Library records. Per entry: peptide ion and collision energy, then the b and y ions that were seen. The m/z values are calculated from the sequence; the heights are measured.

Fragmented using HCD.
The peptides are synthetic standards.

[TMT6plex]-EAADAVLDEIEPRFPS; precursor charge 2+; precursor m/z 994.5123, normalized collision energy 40
1) 203.103	0.220 [y2]
2) 350.171	0.120 [y3]
3) 359.213	0.520 [b1]
4) 430.250	0.300 [b2]
5) 501.287	0.160 [b3]
6) 603.325	1.000 [y5]
7) 616.314	0.780 [b4]
8) 687.351	0.450 [b5]
9) 786.419	0.330 [b6]
10) 845.452	0.090 [y7]
11) 899.504	0.090 [b7]
12) 974.494	0.220 [y8]
13) 1014.531	0.190 [b8]
14) 1089.521	0.030 [y9]
15) 1143.573	0.140 [b9]
16) 1256.657	0.030 [b10]
17) 1372.711	0.060 [y12]
18) 1385.700	0.030 [b11]

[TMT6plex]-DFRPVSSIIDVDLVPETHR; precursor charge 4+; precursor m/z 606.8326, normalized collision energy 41
1) 175.119	0.200 [y1]
2) 312.178	0.050 [y2]
3) 320.164	0.200 [y5 2+]
4) 345.197	0.150 [b1]
5) 413.226	0.200 [y3]
6) 509.780	0.160 [b7 2+]
7) 542.268	0.140 [y4]
8) 566.322	0.300 [b8 2+]
9) 622.864	0.160 [b9 2+]
10) 639.321	0.870 [y5]
11) 648.367	0.020 [b3]
12) 680.377	0.940 [b10 2+]
13) 729.911	0.110 [b11 2+]
14) 738.389	0.060 [y6]
15) 787.425	1.000 [b12 2+]
16) 844.488	0.020 [b5]
17) 851.473	0.030 [y7]
18) 1131.636	0.030 [b8]
19) 1359.747	0.030 [b10]

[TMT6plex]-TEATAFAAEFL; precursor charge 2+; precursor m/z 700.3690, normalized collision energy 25
1) 132.102	0.106 [y1]
2) 279.170	0.788 [y2]
3) 408.213	0.085 [y3]
4) 479.250	0.043 [y4]
5) 531.298	0.043 [b3]
6) 632.345	0.064 [b4]
7) 703.382	0.511 [b5]
8) 850.451	0.511 [b6]
9) 921.488	0.638 [b7]
10) 992.525	0.362 [b8]
11) 1121.568	1.000 [b9]

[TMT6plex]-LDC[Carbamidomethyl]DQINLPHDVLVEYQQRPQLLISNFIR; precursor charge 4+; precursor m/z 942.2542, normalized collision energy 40
1) 175.119	0.360 [y1]
2) 288.203	0.040 [y2]
3) 343.254	0.150 [b1]
4) 435.271	0.040 [y3]
5) 458.281	0.360 [b2]
6) 549.314	0.030 [y4]
7) 618.312	0.190 [b3]
8) 636.346	0.100 [y5]
9) 678.909	0.020 [y11 2+]
10) 718.364	0.030 [b10 2+]
11) 733.339	0.700 [b4]
12) 742.938	0.020 [y12 2+]
13) 749.430	0.070 [y6]
14) 775.877	0.090 [b11 2+]
15) 806.968	0.020 [y13 2+]
16) 823.452	0.030 [y20 3+]
17) 825.411	0.060 [b12 2+]
18) 861.397	1.000 [b5]
19) 888.499	0.200 [y14 2+]
20) 931.488	0.030 [b14 2+]
21) 953.021	0.140 [y15 2+]
22) 974.481	0.300 [b6]
23) 1002.555	0.200 [y16 2+]
24) 1059.097	0.210 [y17 2+]
25) 1088.524	0.690 [b7]
26) 1108.631	0.310 [y18 2+]
27) 1166.145	0.260 [y19 2+]
28) 1200.710	0.420 [y10]
29) 1234.674	0.140 [y20 2+]
30) 1283.200	0.250 [y21 2+]
31) 1339.742	0.070 [y22 2+]

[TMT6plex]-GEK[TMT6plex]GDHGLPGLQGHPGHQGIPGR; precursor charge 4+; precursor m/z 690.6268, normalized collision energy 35
1) 175.119	0.138 [y1]
2) 329.193	0.310 [y3]
3) 382.712	0.172 [y7 2+]
4) 411.222	0.069 [y8 2+]
5) 416.234	0.069 [b2]
6) 418.240	0.069 [b8 3+]
7) 459.749	0.448 [y9 2+]
8) 469.598	0.069 [b10 3+]
9) 473.274	0.655 [b5 2+]
10) 499.299	0.172 [y5]
11) 528.278	0.034 [y10 2+]
12) 541.803	0.103 [b6 2+]
13) 549.979	0.034 [b12 3+]
14) 556.789	0.069 [y11 2+]
15) 568.986	0.069 [b13 3+]
16) 570.314	0.310 [b7 2+]
17) 614.672	0.069 [b14 3+]
18) 626.856	0.621 [b8 2+]
19) 627.357	0.552 [y6]
20) 675.383	0.069 [b9 2+]
21) 703.893	0.138 [b10 2+]
22) 711.717	0.034 [b17 3+]
23) 754.397	0.276 [y15 2+]
24) 760.435	0.207 [b11 2+]
25) 764.416	0.103 [y7]
26) 773.410	0.103 [b19 3+]
27) 810.940	0.034 [y16 2+]
28) 811.105	0.069 [b20 3+]
29) 821.438	0.138 [y8]
30) 824.465	0.172 [b12 2+]
31) 839.450	0.069 [y17 2+]
32) 852.975	0.345 [b13 2+]
33) 907.980	0.241 [y18 2+]
34) 918.490	1.000 [y9]
35) 921.505	0.172 [b14 2+]
36) 945.541	0.103 [b5]
37) 1112.571	0.103 [y11]
38) 1139.621	0.034 [b7]
39) 1252.705	0.138 [b8]
40) 1507.788	0.034 [y15]

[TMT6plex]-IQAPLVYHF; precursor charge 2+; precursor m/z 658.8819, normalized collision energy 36
1) 166.086	0.010 [y1]
2) 303.145	0.520 [y2]
3) 343.254	0.150 [b1]
4) 466.208	0.090 [y3]
5) 471.313	0.350 [b2]
6) 542.350	0.820 [b3]
7) 565.277	0.020 [y4]
8) 576.342	0.020 [b8 2+]
9) 639.403	0.120 [b4]
10) 752.487	1.000 [b5]
11) 775.414	0.020 [y6]
12) 851.555	0.920 [b6]
13) 1014.619	0.350 [b7]

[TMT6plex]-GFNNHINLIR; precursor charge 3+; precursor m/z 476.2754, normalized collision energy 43
1) 175.119	0.638 [y1]
2) 287.192	0.277 [b1]
3) 288.203	0.170 [y2]
4) 383.240	0.021 [y6 2+]
5) 400.206	0.128 [b5 2+]
6) 401.287	0.170 [y3]
7) 434.260	0.362 [b2]
8) 513.770	0.043 [b7 2+]
9) 515.330	0.787 [y4]
10) 548.303	0.702 [b3]
11) 628.414	0.532 [y5]
12) 662.346	1.000 [b4]
13) 765.473	0.043 [y6]
14) 799.405	0.021 [b5]

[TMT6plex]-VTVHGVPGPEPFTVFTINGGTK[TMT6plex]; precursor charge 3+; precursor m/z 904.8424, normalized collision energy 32
1) 329.239	0.030 [b1]
2) 333.710	0.030 [b4 2+]
3) 362.221	0.140 [b5 2+]
4) 376.276	0.130 [y1]
5) 411.755	0.120 [b6 2+]
6) 430.286	0.040 [b2]
7) 477.323	0.050 [y2]
8) 488.793	0.040 [b8 2+]
9) 529.355	0.100 [b3]
10) 534.345	0.100 [y3]
11) 591.366	0.310 [y4]
12) 601.840	0.240 [b10 2+]
13) 650.367	0.060 [b11 2+]
14) 666.414	0.110 [b4]
15) 705.409	0.530 [y5]
16) 723.435	0.310 [b5]
17) 723.901	0.130 [b12 2+]
18) 755.927	0.040 [y12 2+]
19) 774.425	0.150 [b13 2+]
20) 818.493	0.250 [y6]
21) 822.503	1.000 [b6]
22) 823.959	0.150 [b14 2+]
23) 868.975	0.020 [y14 2+]
24) 897.485	0.110 [y15 2+]
25) 919.556	0.320 [b7]
26) 946.012	0.330 [y16 2+]
27) 948.017	0.040 [b16 2+]
28) 976.578	0.070 [b8]
29) 995.546	0.030 [y17 2+]
30) 1061.580	0.020 [b18 2+]
31) 1066.609	0.350 [y8]
32) 1090.091	0.010 [b19 2+]
33) 1165.678	0.090 [y9]
34) 1202.673	0.160 [b10]
35) 1266.725	0.070 [y10]
36) 1413.794	0.020 [y11]
37) 1446.794	0.010 [b12]
38) 1510.847	0.100 [y12]
39) 1646.910	0.010 [b14]

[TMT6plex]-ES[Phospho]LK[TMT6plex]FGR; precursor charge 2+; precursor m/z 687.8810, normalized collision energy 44
1) 175.119	0.930 [y1]
2) 232.140	0.430 [y2]
3) 359.213	1.000 [b1]
4) 368.737	0.050 [y4 2+]
5) 379.209	0.520 [y3]
6) 425.279	0.160 [y5 2+]
7) 498.780	0.020 [b4 2+]
8) 736.467	0.120 [y4]
9) 849.551	0.200 [y5]

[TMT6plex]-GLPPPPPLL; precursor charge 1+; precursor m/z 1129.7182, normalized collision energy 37
1) 245.186	0.040 [y2]
2) 287.192	0.230 [b1]
3) 342.239	0.190 [y3]
4) 400.276	0.600 [b2]
5) 439.292	1.000 [y4]
6) 497.328	0.290 [b3]
7) 536.344	0.570 [y5]
8) 594.381	0.040 [b4]
9) 633.397	0.330 [y6]
10) 730.450	0.070 [y7]

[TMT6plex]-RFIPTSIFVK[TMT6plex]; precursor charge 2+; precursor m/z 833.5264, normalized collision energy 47
1) 376.276	0.920 [y1]
2) 386.271	1.000 [b1]
3) 466.282	0.160 [b6 2+]
4) 475.344	0.250 [y2]
5) 533.340	0.320 [b2]
6) 622.413	0.260 [y3]
7) 646.424	0.120 [b3]
8) 735.497	0.060 [y4]
9) 844.524	0.050 [b5]
10) 931.556	0.070 [b6]
11) 1020.629	0.160 [y7]

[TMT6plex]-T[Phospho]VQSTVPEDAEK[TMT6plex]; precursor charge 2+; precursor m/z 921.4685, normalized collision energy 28
1) 376.276	0.260 [y1]
2) 411.184	0.290 [b1]
3) 505.318	0.070 [y2]
4) 510.253	0.070 [b2]
5) 576.355	0.500 [y3]
6) 638.311	0.160 [b3]
7) 691.382	0.110 [y4]
8) 725.343	0.020 [b4]
9) 820.425	0.020 [y5]
10) 826.391	0.010 [b5]
11) 917.478	1.000 [y6]
12) 925.459	0.150 [b6]
13) 1016.546	0.110 [y7]
14) 1117.594	0.090 [y8]
15) 1151.555	0.010 [b8]
16) 1204.626	0.110 [y9]
17) 1266.582	0.060 [b9]
18) 1332.684	0.090 [y10]
19) 1431.753	0.100 [y11]
20) 1466.661	0.010 [b11]